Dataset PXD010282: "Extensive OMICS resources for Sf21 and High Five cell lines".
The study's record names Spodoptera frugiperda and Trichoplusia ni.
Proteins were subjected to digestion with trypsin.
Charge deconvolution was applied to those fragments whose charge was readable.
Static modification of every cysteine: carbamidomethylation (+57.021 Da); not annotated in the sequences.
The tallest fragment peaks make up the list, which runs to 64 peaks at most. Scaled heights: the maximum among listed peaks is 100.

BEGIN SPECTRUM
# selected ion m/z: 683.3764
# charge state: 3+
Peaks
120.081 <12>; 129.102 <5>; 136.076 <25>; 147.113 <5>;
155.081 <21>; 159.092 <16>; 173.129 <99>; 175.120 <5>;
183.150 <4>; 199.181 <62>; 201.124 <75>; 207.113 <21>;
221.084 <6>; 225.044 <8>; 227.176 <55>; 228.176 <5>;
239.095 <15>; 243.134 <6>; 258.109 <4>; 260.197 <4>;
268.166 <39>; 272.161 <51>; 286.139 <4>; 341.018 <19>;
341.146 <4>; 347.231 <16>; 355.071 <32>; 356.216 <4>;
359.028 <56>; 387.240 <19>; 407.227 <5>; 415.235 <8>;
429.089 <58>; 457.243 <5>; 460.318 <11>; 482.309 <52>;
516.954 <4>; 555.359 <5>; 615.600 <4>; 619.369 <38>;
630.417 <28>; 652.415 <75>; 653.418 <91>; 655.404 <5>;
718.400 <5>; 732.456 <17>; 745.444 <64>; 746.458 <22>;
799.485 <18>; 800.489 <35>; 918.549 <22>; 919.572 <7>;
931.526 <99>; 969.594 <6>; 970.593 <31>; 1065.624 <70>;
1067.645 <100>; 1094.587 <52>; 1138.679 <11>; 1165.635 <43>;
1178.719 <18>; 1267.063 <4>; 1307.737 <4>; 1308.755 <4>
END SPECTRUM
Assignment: LLEAGEQELFSVIHPIPR
Conf.: 99%
PTMs: none
Error: -1.4 ppm
Matched intensity: 21%
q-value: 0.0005
From protein: NADH dehydrogenase [ubiquinone] 1 beta subcomplex subunit 9 (LOC113494176, A0A7E5VIU1)
Residues whose order the peaks leave open: A4-E6, S11-V12, P15-P17
Fragment ions: 175.120 (y1), 482.309 (y4), 619.369 (y5), 732.456 (y6), 918.549 (y8), 1065.624 (y9), 1178.719 (y10), 1307.737 (y11), 718.400 (y12(2+)), 227.176 (b2), 356.216 (b3), 199.181 (a2), 258.109 (internal-EAG), 120.081 (imm F)